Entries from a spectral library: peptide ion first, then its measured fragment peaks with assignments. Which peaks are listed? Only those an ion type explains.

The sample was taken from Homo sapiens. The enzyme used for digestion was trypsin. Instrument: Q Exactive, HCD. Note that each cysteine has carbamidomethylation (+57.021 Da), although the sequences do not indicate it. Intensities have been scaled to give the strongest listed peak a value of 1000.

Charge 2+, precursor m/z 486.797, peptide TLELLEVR
<peaks>
72.08;289 [imm V],
84.05;44 [imm E-18],
86.10;1000 [imm L/I],
102.06;78 [imm E],
175.12;67 [y1],
187.15;346 [a2],
201.13;97 [EV-28 internal],
215.14;132 [b2],
229.12;62 [EV internal],
274.19;53 [y2],
516.32;61 [y4],
629.40;82 [y5],
758.45;186 [y6]
</peaks>
Certainty: 98%

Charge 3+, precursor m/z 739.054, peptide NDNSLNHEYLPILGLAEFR
<peaks>
175.12;206 [y1],
183.15;511 [LP-28 internal],
199.18;188 [IL-28 internal],
201.13;139 [SL internal],
211.15;373 [LP internal],
227.18;203 [IL internal],
242.15;138 [GLA internal],
322.19;194 [y2],
508.31;229 [y9^2],
522.28;236 [y4],
649.30;189 [b11^2],
692.38;1000 [y6],
805.46;902 [y7],
924.40;155 [b8],
1015.60;715 [y9],
1087.46;467 [b9],
1200.55;583 [b10]
</peaks>
Certainty: 99%

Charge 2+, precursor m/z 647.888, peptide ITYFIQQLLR
<peaks>
101.07;84 [imm Q],
120.08;953 [imm F],
136.08;1000 [imm Y],
175.12;348 [y1],
187.15;493 [a2],
197.13;240 [b2-18],
215.14;342 [b2],
233.17;115 [FI-28 internal],
237.13;183 [TY-28 internal],
261.16;97 [FI internal],
265.12;132 [TY internal],
283.15;253 [YF-28 internal],
288.20;115 [y2],
311.14;176 [YF internal],
360.20;295 [b3-18],
401.29;91 [y3],
529.36;202 [y4],
657.41;633 [y5],
770.50;767 [y6],
917.56;774 [y7],
1080.63;744 [y8],
1181.69;278 [y9]
</peaks>
Certainty: 99%